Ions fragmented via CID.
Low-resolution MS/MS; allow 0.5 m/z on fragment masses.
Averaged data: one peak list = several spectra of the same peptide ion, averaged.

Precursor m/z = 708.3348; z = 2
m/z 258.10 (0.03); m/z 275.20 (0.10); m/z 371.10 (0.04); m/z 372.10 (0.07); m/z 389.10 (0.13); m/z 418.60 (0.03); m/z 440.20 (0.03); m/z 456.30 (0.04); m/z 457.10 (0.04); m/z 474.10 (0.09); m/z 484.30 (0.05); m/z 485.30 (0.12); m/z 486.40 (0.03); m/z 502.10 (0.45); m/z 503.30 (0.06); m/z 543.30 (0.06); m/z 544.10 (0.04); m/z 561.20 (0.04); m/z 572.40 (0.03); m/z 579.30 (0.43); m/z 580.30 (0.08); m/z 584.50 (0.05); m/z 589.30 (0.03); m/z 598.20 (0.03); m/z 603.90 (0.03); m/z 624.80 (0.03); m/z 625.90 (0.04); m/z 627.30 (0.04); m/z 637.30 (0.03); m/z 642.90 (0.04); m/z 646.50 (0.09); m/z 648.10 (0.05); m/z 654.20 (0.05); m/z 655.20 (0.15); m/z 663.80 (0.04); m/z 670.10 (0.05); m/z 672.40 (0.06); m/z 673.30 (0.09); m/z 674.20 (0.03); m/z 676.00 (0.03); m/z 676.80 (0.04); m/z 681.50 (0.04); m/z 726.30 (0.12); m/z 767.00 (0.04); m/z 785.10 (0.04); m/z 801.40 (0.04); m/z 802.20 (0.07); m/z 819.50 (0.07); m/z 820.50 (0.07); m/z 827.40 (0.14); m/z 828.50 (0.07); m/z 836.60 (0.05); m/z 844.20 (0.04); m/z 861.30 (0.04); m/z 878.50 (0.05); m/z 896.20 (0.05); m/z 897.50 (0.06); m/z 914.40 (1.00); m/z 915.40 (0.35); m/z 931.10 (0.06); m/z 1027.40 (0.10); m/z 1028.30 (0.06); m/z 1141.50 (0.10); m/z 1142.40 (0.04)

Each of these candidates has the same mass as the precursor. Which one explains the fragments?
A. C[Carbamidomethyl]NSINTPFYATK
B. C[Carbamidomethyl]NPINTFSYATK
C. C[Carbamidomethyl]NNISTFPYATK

The answer is C. Ion matches (b and y): 5 for A, 5 for B and 10 for C.

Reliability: confident
Matched peaks:
914.40 y8
502.10 b4
579.30 y5
915.40 y8 isotope
827.40 y7
389.10 b3
726.30 y6
1027.40 y9
1141.50 y10
275.20 b2
474.10 a4
673.30 b6-NH3
580.30 y5 isotope
828.50 y7 isotope
372.10 b3-NH3
503.30 b4 isotope
1028.30 y9 isotope
1142.40 y10 isotope
371.10 b3-H2O
589.30 b5
258.10 b2-NH3
674.20 b6-NH3 isotope